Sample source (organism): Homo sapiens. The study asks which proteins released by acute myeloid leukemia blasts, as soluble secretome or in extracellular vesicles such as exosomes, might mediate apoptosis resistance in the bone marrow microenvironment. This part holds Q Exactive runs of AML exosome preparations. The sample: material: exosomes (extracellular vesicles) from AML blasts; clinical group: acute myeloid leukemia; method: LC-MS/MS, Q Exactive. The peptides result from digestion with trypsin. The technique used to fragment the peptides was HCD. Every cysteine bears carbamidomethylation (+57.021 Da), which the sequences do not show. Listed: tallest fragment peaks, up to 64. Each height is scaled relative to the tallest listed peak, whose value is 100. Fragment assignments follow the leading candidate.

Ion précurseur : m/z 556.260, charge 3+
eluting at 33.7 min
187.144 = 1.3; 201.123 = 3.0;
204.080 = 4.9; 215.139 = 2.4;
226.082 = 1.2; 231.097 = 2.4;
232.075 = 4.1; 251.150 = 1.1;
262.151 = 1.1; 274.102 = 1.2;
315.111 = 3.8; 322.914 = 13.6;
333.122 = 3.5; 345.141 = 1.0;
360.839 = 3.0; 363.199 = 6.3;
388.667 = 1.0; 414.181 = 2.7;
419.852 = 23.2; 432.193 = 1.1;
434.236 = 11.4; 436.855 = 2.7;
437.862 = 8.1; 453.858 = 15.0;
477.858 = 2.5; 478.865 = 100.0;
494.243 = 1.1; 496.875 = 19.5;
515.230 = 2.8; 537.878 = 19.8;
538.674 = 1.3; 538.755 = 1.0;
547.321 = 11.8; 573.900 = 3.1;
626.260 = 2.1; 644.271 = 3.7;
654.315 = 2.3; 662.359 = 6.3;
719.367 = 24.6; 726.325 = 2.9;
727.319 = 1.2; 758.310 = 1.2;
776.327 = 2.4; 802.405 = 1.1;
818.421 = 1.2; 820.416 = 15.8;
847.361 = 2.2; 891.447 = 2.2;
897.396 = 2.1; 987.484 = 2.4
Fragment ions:
262.15,y2
363.20,y3
434.24,y4
547.32,y5
719.37,y7
820.42,y8
891.45,y9
232.08,b2
333.12,b3
432.19,b4
776.33,b7
847.36,b8
802.41,y8-H2O
987.48,y10-H2O
494.24,y10-H2O++
315.11,b3-H2O
414.18,b4-H2O
515.23,b5-H2O
644.27,b6-H2O
758.31,b7-H2O
204.08,a2
274.10,TGD internal
345.14,TEN internal
Shortlist:
- CATVTENATGDLATSR (confidence 99%)
Molecular formula: C65H111N21O28S; Calculated monoisotopic mass: 1665.7628 Da; Explained intensity: 32%; Cleavages seen: 10 of 15; Taxon: Homo sapiens; Measured neutral mass: 1665.758 Da